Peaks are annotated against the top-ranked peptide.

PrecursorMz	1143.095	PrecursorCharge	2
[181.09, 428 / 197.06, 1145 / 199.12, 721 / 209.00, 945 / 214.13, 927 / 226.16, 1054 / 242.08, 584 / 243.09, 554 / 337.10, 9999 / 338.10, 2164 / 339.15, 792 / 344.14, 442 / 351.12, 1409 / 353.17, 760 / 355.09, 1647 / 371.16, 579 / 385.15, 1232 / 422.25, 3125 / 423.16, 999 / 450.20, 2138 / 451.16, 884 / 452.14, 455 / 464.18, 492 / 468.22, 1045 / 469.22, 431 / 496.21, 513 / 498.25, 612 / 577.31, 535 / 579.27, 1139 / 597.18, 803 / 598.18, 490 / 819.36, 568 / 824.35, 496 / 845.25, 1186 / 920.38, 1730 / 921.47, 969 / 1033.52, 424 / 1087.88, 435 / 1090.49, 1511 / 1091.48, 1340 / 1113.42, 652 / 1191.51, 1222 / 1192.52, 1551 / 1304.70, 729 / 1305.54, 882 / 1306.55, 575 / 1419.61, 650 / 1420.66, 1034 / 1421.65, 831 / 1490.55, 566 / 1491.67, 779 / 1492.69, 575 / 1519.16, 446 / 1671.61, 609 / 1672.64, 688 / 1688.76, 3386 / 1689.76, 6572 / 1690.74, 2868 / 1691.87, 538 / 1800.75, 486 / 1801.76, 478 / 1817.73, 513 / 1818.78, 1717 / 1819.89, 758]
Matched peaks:
a2+ 199.12
b2-H2O+ 209.00
b3-H2O+ 337.10
y3+ 351.12
b3+ 355.09
b4-H2O+ 450.20
y4+ 464.18
b4+ 468.22
b4+ iso1 469.22
y5+ 577.31
b5-H2O+ 579.27
b5+ 597.18
y7+ 819.36
y16++ 845.25
y8+ 920.38
y8+ iso1 921.47
y9+ 1033.52
y10+ 1090.49
y11+ 1191.51
y12+ 1304.70
y13+ 1419.61
y14+ 1490.55
y16+ 1688.76
y17-NH3+ 1800.75
y17-NH3+ iso1 1801.76
y17+ 1817.73
Putative peptide: EPQIEPTADLTGITNQLITCK, secure
Modified residues: none
Matched intensity: 47%
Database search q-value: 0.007
Protein match: Titin (TTN, Q8WZ42)
Position in protein: 29567-29587
Order not fixed by the main ion series: E1-Q3, P6-T7, N15-Q16, T19-K21

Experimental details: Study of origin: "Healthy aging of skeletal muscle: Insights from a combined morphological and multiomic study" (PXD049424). Species of origin: Homo sapiens. Experimental condition: material: skeletal muscle biopsy; clinical group: healthy (no neuromuscular disorder); extract: whole tissue protein lysate, tryptic digest. Digestion: trypsin. Setup: Orbitrap Fusion Lumos, HCD. MS2 resolution: low (0.5 m/z tolerance).